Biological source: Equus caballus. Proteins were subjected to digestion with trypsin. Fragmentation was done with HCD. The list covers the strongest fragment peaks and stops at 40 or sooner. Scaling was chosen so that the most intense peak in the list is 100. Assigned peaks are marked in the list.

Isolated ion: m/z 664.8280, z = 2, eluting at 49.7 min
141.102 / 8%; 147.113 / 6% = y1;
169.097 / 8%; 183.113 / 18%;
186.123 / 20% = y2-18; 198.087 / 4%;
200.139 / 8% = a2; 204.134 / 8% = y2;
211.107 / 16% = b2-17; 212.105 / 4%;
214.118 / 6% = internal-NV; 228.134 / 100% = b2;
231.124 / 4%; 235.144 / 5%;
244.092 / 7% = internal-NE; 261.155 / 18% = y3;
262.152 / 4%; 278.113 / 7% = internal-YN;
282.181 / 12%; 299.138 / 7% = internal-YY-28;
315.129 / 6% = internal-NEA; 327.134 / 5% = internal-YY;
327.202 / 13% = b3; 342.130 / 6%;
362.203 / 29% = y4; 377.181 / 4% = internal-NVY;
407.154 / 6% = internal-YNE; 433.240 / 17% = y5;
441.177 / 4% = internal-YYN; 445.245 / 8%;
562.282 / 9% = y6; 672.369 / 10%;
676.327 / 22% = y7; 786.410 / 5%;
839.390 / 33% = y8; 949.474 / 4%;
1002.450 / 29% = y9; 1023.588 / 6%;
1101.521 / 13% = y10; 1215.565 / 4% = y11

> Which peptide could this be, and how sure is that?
{"INVYYNEATGGK": "99%"}